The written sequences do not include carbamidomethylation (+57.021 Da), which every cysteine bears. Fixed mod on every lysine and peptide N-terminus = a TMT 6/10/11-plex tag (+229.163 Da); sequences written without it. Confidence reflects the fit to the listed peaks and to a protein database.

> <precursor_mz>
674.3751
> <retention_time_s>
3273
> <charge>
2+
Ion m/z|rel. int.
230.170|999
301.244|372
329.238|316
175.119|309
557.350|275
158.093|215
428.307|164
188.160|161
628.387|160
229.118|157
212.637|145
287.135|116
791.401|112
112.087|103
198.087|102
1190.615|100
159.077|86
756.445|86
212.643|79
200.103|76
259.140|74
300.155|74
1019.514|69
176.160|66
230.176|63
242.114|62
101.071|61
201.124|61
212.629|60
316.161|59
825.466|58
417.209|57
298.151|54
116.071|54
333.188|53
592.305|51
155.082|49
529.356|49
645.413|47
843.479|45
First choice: VVEAQSATGTR
Match confidence: 0.99
Alternative assignments: none
PTMs: only the fixed ones | Molecular formula: C53[13C]4H99N16[15N]O20 | Calculated monoisotopic mass: 1346.7357 Da | Error: -0.0 ppm | Protein match: FI07923p (Karybeta3, Q9VN44) | Position in protein: 1052-1062 | Taxon: Drosophila melanogaster | Residues the ladder does not order: A7-T8, G9-T10
Peaks accounted for:
ion	m/z
imm(Q)	101.071
imm(R-NH3)	112.087
y1-NH3	158.093
int SA	159.077
y1	175.119
int AQ	200.103
int VE-CO	201.124
int VE	229.118
cleaved tag	230.170
y2-NH3	259.140
int AQS	287.135
int VEA	300.155
a1	301.244
y3-NH3	316.161
b1	329.238
y3	333.188
y4-NH3	417.209
b2	428.307
a3	529.356
b3	557.350
y6	592.305
b4	628.387
b5	756.445
y8	791.401
b6-H2O	825.466
b6	843.479
y10	1019.514

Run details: The sample under study is from Drosophila melanogaster. Recorded for this sample: material: whole embryos; time: 3-5 h after egg laying (post-MZT); extract: iPOND streptavidin pull-down of EdU-labelled nascent chromatin; multiplexed conditions: EdU pulse and thymidine chase replicates. Proteins were digested with trypsin. Peptides were fragmented with HCD.